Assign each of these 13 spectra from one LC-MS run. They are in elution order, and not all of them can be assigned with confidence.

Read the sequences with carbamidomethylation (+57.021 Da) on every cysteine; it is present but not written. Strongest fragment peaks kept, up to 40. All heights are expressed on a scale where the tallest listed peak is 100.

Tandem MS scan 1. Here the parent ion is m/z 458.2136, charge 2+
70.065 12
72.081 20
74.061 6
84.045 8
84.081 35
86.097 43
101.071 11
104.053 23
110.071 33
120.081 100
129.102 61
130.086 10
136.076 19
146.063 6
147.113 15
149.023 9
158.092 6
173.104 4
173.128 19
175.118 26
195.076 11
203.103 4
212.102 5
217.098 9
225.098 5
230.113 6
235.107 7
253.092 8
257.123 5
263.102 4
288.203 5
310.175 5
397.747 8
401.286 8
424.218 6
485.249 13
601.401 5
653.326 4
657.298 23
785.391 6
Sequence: FDTQNYK - firm, 98%
Chemical formula: C41H58N10O14; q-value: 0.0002; Protein's organism: Schistosoma mansoni
Fragment assignments:
immonium T: 74.061
immonium Q-NH3: 84.045
immonium K-NH3: 84.081
immonium Q: 101.071
immonium F: 120.081
y1-H2O: 129.102
y1-NH3: 130.086
immonium Y: 136.076
y1: 147.113
a2: 235.107
b2: 263.102
y2: 310.175
y3: 424.218
y5: 653.326

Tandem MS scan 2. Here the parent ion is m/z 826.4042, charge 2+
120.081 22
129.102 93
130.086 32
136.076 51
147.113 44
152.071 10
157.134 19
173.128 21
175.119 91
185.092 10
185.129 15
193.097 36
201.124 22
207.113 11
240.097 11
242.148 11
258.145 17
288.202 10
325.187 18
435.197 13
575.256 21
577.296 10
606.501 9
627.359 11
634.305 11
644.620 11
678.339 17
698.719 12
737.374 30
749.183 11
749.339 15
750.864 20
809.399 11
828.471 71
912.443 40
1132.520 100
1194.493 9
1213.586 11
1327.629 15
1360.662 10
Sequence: KAIQQM[+15.9949]EALGMCQK - speculative, 35% / KAIQQMEALGM[+15.9949]CQK - speculative, 25%
Too few site-determining ions to place the modification firmly.
Fragment assignments under the best match:
y1-H2O: 129.102
y1-NH3: 130.086
y1: 147.113
y2-NH3: 258.145
y3: 435.197
y10-NH3: 1194.493

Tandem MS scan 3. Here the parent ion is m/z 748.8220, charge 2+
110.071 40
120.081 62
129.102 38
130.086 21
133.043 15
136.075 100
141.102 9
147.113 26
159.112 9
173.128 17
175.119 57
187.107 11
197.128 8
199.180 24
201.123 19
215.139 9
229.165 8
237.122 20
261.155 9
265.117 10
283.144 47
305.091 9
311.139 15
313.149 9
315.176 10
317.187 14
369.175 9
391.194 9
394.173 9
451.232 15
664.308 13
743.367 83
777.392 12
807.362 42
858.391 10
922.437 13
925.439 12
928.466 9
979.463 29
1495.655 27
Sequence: FYTYDPSVSM[+15.9949]DR - good, 90%
Chemical formula: C66H93N15O23S; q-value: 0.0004; Protein's organism: Schistosoma mansoni
Fragment assignments:
immonium F: 120.081
immonium Y: 136.075
y1: 175.119
a2: 283.144
b2: 311.139
b3-H2O: 394.173
y7-CH4SO: 743.367
y7: 807.362
y8-CH4SO: 858.391

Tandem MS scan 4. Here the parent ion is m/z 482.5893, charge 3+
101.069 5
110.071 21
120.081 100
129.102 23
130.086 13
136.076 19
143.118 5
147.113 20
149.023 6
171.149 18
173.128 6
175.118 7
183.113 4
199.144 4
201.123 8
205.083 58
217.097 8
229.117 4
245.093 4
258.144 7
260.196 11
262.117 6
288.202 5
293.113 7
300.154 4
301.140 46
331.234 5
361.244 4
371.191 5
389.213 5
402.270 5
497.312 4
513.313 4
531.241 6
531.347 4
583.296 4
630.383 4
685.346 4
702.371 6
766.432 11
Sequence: FGIHQFVEVNQK - good, 90%
Chemical formula: C67H100N18O18; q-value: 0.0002; Protein's organism: Schistosoma mansoni
Fragment assignments:
immonium H: 110.071
immonium F: 120.081
y1-H2O: 129.102
y1-NH3: 130.086
y1: 147.113
y2-NH3: 258.144
y3: 389.213
b5: 583.296

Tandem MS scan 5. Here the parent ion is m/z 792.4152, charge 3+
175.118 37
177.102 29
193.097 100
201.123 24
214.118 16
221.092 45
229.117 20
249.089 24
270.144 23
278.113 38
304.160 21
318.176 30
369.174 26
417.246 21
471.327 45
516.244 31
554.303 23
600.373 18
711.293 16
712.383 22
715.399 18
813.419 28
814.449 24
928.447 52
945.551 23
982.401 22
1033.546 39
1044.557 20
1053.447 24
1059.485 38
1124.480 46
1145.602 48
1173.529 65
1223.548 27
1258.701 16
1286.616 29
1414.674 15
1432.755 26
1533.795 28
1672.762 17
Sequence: ISSVNVNQTSSLTTEVDEPVKK - good, 90%
Chemical formula: C100H171N27O39; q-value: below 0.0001
Fragment assignments:
b2: 201.123
b3-H2O: 270.144
y4: 471.327
y5: 600.373
y6: 715.399
y9: 1044.557
y10: 1145.602
y11: 1258.701
y14: 1533.795

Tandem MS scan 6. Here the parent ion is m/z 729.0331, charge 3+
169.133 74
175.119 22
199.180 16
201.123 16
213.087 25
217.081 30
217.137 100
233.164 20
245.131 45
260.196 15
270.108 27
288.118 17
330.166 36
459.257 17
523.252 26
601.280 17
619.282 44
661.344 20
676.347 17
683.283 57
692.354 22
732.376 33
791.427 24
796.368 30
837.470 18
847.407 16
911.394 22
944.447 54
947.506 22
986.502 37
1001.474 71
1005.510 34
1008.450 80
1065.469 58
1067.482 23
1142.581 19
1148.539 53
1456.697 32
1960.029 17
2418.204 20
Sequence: TDLLKEDDIHSEITGEEIK - good, 90%
Chemical formula: C93H153N23O37; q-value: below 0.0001
Fragment assignments:
b2: 217.081
y2: 260.196
b3: 330.166
y6: 676.347
y9: 1005.510

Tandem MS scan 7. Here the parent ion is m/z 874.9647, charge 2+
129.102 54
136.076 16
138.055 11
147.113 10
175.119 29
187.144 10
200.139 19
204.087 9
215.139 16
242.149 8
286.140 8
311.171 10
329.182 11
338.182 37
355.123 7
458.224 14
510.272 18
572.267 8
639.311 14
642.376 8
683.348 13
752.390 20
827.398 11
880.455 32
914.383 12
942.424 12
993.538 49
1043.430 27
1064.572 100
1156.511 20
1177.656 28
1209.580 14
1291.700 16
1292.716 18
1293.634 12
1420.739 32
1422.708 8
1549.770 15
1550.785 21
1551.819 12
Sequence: AKEENIALQLEATYR - firm, 99%
Chemical formula: C76H125N21O26; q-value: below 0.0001; Protein's organism: Schistosoma mansoni
Fragment assignments:
immonium Y: 136.076
y1: 175.119
b2: 200.139
int LQ: 242.149
b3-H2O: 311.171
b3: 329.182
y2: 338.182
b4: 458.224
y4: 510.272
b5: 572.267
y5: 639.311
y6: 752.390
y7: 880.455
y8: 993.538
y9: 1064.572
y10: 1177.656
y11: 1291.700
y12: 1420.739

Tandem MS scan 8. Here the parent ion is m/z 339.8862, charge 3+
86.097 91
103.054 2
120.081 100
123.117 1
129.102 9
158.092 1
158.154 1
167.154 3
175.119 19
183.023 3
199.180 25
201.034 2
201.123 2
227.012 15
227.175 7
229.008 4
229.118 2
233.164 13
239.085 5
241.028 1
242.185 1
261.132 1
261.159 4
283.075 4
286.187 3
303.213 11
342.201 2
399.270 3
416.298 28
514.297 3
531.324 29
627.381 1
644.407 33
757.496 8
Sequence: FLLLDLKR - firm, 99%
Chemical formula: C49H84N12O11; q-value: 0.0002
Fragment assignments:
immonium L/I: 86.097
immonium F: 120.081
y1-NH3: 158.092
y1: 175.119
int LL-CO: 199.180
int LD-CO: 201.123
int LL: 227.175
int LD: 229.118
a2: 233.164
int LK: 242.185
b2: 261.159
y2-NH3: 286.187
y2: 303.213
int LLD: 342.201
y3-NH3: 399.270
y3: 416.298
y4-NH3: 514.297
y4: 531.324
y5-NH3: 627.381
y5: 644.407
y6: 757.496

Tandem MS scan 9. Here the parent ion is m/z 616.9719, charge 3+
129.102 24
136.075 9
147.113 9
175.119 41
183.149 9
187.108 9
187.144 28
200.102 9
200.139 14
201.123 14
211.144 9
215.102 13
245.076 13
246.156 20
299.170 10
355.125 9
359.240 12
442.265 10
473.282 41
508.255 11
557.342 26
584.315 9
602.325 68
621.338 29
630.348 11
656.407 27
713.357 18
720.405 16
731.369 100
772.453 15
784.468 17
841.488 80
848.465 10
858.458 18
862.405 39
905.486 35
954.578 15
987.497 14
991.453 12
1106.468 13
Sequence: AKLESTLDEMEENLAR - firm, 99%
Chemical formula: C76H129N21O30S; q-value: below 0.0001
Fragment assignments:
y1: 175.119
b2: 200.139
int DE: 245.076
y2: 246.156
int NLA: 299.170
y3: 359.240
b4: 442.265
y4: 473.282
y5-H2O: 584.315
y5: 602.325
b6: 630.348
y6-H2O: 713.357
y6: 731.369
b8: 858.458
y7: 862.405
b9: 987.497
y8: 991.453
y9: 1106.468

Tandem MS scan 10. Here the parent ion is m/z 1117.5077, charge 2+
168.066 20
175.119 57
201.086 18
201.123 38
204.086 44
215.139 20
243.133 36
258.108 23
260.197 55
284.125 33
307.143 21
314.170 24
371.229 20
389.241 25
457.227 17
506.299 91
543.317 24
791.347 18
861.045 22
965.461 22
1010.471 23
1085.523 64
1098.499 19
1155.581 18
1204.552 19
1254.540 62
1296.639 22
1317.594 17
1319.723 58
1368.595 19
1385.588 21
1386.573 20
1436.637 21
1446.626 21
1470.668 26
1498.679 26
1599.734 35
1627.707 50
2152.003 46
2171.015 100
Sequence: EATYQNFREDMIEAM[+15.9949]ELK - good, 90%
Chemical formula: C95H148N24O34S2; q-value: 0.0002; Protein's organism: Schistosoma mansoni
Fragment assignments:
b2: 201.086
y2: 260.197
b3-H2O: 284.125
int IEA: 314.170
y3-H2O: 371.229
y3: 389.241
y5-CH4SO: 543.317
b8: 1010.471
b10: 1254.540
b11: 1385.588
a12: 1470.668
b12: 1498.679
b13: 1627.707

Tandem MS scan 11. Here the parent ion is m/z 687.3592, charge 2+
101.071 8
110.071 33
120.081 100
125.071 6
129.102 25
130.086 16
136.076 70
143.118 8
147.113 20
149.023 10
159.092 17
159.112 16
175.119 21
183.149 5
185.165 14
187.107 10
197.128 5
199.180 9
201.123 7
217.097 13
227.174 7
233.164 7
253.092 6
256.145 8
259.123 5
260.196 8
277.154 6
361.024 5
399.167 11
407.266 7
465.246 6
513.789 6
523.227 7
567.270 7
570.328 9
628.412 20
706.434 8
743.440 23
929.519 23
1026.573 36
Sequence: FNDNSLLYFIK - good, 90%
Chemical formula: C66H96N14O18; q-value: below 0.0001; Protein's organism: Schistosoma mansoni
Fragment assignments:
immonium F: 120.081
y1-H2O: 129.102
y1-NH3: 130.086
immonium Y: 136.076
y1: 147.113
y2: 260.196
y3: 407.266
y4: 570.328

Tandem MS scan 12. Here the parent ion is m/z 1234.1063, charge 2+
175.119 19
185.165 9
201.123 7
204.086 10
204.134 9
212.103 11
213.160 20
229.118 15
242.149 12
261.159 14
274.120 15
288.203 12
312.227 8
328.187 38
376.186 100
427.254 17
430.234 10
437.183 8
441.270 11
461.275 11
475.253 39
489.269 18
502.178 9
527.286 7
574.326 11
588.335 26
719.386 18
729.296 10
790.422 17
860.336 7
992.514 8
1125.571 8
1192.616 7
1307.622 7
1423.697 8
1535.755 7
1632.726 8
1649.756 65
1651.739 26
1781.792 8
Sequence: LFDLVVMPGGMGGSNAMASSELVGK - good, 90%
Chemical formula: C106H175N27O34S3; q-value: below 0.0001; Protein's organism: Schistosoma mansoni
Fragment assignments:
int LV-CO: 185.165
int DL-CO: 201.123
y2: 204.134
int PGG: 212.103
int LV: 213.160
int DL: 229.118
b2: 261.159
int AMA: 274.120
int LVV: 312.227
int DLV: 328.187
b3: 376.186
int DLVV: 427.254
a4: 461.275
int FDLV: 475.253
b4: 489.269
b5: 588.335
y7: 719.386
y8: 790.422
y10: 992.514
y14: 1307.622
y18-NH3: 1632.726
y18: 1649.756

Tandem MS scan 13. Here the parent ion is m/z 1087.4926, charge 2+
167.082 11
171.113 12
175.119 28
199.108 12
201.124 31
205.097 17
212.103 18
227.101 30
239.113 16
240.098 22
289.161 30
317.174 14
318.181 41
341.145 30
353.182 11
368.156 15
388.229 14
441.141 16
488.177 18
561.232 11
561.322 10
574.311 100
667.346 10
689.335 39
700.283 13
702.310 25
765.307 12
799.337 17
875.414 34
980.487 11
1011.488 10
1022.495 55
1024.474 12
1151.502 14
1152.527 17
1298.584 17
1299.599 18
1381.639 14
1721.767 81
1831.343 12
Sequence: FGIAPENM[+15.9949]FEFWDWVGGR - firm, 99%
Chemical formula: C103H136N24O27S; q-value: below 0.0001; Protein's organism: Schistosoma mansoni
Fragment assignments:
int GI: 171.113
y1: 175.119
int PE-CO: 199.108
b2: 205.097
int PE: 227.101
y3: 289.161
b3: 318.181
int PEN: 341.145
y4: 388.229
int PENM[+15.9949]: 488.177
y5: 574.311
y6: 689.335
y7: 875.414
y10: 1298.584
y14-CH4SO: 1721.767

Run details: Sampled organism(s): Schistosoma mansoni. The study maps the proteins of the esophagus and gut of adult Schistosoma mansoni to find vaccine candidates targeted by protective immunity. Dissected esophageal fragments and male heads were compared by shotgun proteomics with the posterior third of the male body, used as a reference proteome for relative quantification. Adult worms perfused from mice at 45 days, fixed in RNAlater, microdissected; sonicated, RapiGest denaturation, reduction/alkylation, trypsin digestion; nano-LC-MS/MS DDA on Q Exactive HF, Orbitrap Fusion (CID/HCD) or Q Exactive (geLC). Conditions of this sample: material: male posterior third (back end); time: adult, 45 days after mouse infection; sex: male. The enzyme used for digestion was trypsin.